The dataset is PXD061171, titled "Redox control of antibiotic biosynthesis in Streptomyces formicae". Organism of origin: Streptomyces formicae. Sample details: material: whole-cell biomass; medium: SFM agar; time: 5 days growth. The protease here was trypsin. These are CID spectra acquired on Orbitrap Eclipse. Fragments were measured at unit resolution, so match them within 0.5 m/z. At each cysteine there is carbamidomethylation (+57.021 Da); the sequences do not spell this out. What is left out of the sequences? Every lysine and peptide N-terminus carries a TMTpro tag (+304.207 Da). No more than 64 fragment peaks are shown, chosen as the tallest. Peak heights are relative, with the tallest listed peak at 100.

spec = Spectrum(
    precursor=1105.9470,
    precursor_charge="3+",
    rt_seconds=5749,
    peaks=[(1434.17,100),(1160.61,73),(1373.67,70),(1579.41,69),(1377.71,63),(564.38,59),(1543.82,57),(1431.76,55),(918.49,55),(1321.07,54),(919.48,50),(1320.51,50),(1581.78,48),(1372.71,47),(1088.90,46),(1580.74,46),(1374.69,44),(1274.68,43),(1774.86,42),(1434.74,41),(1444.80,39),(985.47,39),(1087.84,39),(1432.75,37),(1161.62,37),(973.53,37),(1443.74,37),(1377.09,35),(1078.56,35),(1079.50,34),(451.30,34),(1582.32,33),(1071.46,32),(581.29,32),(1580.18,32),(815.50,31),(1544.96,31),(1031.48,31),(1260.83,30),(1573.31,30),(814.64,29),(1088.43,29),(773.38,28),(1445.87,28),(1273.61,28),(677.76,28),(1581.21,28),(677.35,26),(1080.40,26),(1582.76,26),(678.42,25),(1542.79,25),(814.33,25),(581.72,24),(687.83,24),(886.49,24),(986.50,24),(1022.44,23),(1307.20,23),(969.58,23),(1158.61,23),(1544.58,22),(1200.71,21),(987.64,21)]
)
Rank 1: LEQGADIEIVAVNDLGDTATTAHLLK
Assignment confidence: high
Calculated mass: 3314.8219 Da | Precursor error: -0.8 ppm | Backbone bonds with an ion: 17 of 25 | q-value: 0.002 | Precursor neutral mass: 3314.819 Da | Order not shown by the fragments: L1-Q3, G4-D6, N13-D14, D17-T18, T20-A22
Labelled peaks:
- 451.30: y1
- 564.38: y2
- 677.35: y3
- 687.83: y10(2+)
- 773.38: y12(2+)
- 814.64: y4
- 886.49: b14(2+)
- 918.49: b6
- 969.58: y6-NH3
- 1022.44: y17(2+)
- 1031.48: b7
- 1078.56: y18(2+)
- 1087.84: y7
- 1158.61: y8
- 1160.61: b8
- 1161.62: b8 M+1
- 1273.61: b9
- 1321.07: y23(2+)
- 1372.71: b10
- 1377.09: b24(2+)
- 1431.76: y11
- 1432.75: y11 M+1
- 1443.74: b11
- 1444.80: b11 M+1
- 1542.79: b12